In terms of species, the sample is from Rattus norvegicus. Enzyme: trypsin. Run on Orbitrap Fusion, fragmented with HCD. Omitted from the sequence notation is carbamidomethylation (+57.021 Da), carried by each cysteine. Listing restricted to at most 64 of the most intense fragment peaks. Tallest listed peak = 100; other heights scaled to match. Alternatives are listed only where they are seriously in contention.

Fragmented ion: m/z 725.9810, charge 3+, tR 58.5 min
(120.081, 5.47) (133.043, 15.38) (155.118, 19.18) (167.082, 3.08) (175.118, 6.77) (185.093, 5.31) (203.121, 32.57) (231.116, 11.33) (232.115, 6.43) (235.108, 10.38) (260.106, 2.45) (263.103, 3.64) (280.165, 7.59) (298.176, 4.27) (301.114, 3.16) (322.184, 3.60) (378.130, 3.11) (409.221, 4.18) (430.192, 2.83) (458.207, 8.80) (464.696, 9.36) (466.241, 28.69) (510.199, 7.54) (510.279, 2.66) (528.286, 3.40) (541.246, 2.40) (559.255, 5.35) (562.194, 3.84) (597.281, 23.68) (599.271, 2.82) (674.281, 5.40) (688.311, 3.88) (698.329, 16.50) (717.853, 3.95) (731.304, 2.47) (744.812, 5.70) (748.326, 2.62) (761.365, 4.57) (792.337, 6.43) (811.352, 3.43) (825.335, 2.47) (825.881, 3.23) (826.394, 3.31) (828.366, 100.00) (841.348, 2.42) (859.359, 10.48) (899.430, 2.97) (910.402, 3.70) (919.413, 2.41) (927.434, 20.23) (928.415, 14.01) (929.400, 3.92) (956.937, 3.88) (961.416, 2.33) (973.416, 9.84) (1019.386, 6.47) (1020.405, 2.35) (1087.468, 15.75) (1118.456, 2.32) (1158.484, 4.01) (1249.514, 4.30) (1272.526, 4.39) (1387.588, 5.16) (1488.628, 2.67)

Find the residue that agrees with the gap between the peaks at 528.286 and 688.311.
The spacing of 160.025 matches cysteine (C) with carbamidomethylation, whose residue mass is 160.031.

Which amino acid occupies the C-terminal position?
Arginine [R].

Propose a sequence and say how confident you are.
VMPSLCTN[Deamidated]GQCVNTM[Oxidation]GSFR
Conf.: firm, 98%
Also possible: n/a

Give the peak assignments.
828.366 -> y7 | 203.121 -> a2 | 466.241 -> y4 | 927.434 -> y8 | 1087.468 -> y9 | 133.043 -> C(cam) immonium | 231.116 -> b2 | 235.108 -> SF internal | 973.416 -> y17^2 | 458.207 -> PSLC internal | 280.165 -> PSL-H2O internal | 175.118 -> y1 | 744.812 -> y13^2 | 120.081 -> F immonium | 674.281 -> PSLCTN[Deamidated] internal | 559.255 -> PSLCT internal | 185.093 -> PS internal | 1387.588 -> y12 | 1272.526 -> y11 | 1249.514 -> b11 | 298.176 -> PSL internal | 409.221 -> y3 | 688.311 -> b6 | 910.402 -> y8-NH3 | 322.184 -> y2 | 811.352 -> y7-NH3 | 528.286 -> b5 | 301.114 -> N[Deamidated]GQ internal | 167.082 -> PS-H2O internal | 599.271 -> y10-H2O^2 | 1488.628 -> y13 | 510.279 -> b5-H2O | 260.106 -> CV internal | 961.416 -> b9

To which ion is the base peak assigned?
Identity of m/z 828.366: y7 - the last 7 residues (NTMGSFR), charge 1+.

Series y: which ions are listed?
y1, y2, y3, y4, y7, y8, y9, y11, y12, y13 and y17.

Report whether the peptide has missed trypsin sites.
None were missed.

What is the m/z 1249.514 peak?
The identity of the m/z 1249.514 peak is b11: the first 11 residues (VMPSLCTNGQC), charge 1+.